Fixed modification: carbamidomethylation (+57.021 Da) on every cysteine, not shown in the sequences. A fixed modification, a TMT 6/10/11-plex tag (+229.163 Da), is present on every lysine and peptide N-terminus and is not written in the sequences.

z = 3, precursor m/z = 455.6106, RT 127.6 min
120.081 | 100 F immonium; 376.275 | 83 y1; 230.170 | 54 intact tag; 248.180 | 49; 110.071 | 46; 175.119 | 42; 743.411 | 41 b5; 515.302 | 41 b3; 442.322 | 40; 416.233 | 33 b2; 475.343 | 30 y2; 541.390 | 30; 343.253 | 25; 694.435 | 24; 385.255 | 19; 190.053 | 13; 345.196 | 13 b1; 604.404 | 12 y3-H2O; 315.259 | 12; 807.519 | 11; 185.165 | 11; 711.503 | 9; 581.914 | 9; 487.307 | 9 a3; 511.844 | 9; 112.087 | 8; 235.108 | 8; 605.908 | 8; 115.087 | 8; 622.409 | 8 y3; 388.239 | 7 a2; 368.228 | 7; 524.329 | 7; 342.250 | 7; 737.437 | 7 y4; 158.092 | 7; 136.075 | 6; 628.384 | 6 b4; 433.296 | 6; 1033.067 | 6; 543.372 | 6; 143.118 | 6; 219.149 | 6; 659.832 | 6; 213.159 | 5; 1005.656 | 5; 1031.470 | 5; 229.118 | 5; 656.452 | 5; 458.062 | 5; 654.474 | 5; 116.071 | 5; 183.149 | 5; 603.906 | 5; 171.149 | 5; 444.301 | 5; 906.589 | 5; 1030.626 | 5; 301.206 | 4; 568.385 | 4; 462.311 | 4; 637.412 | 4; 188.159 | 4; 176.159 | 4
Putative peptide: DAVLDFVK (confidence 99%)
Chemical formula: C58[13C]8H107N11[15N]2O17; Calculated mass: 1363.8117 Da; Mass error: -1.3 ppm; Explained intensity: 45%; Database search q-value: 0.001; Species: Mus musculus; Neutral mass: 1363.810 Da; Order not fixed by the main ion series: none

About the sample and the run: The sample material stems from Mus musculus. Sample details: material: primary lung fibroblasts; tmt channels: control, hypoosmotic, hyperosmotic, low temperature, high temperature (duplicates) mixed in one run. Enzyme used for proteolysis: trypsin. Acquired on Q Exactive with HCD.